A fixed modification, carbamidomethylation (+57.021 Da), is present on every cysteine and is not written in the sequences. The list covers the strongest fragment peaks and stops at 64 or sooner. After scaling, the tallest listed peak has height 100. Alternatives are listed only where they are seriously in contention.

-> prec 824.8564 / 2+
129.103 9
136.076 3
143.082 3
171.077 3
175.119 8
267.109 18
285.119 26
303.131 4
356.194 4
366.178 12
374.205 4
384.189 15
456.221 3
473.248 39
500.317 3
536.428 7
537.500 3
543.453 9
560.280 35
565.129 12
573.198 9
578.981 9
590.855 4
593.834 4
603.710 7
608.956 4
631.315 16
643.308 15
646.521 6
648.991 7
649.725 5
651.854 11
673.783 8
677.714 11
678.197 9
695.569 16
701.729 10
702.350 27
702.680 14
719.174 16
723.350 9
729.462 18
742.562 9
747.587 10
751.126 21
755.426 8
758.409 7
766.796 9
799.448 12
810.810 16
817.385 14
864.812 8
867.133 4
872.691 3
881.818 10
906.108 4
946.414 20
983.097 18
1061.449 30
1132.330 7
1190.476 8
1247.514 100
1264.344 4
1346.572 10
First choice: GGSTVGEDEDAASPNSR (confident)
Modified residues: none
Precursor error: +0.6 ppm
Protein match: Uncharacterized protein (Tb03.30P12.810, Q57ZB9)
Species: Trypanosoma brucei
Observed mass: 1647.698 Da
Peak labels: 143.082 [internal AA] | 175.119 [y_1] | 285.119 [b_4-18] | 303.131 [b_4] | 384.189 [b_5-18] | 456.221 [y_4-17] | 473.248 [y_4] | 560.280 [y_5] | 631.315 [y_6] | 673.783 [y_13(2+)] | 702.350 [y_7] | 817.385 [y_8] | 946.414 [y_9] | 1061.449 [y_10] | 1190.476 [y_11] | 1247.514 [y_12] | 1346.572 [y_13]

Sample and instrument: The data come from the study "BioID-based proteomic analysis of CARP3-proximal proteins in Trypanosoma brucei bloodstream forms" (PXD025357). The analysed material came from Trypanosoma brucei. The sample: material: cells; time: bloodstream form. Digestion of the proteins employed trypsin. Acquisition instrument: Q Exactive. Fragments with a clear isotope pattern were recalculated as singly charged ions.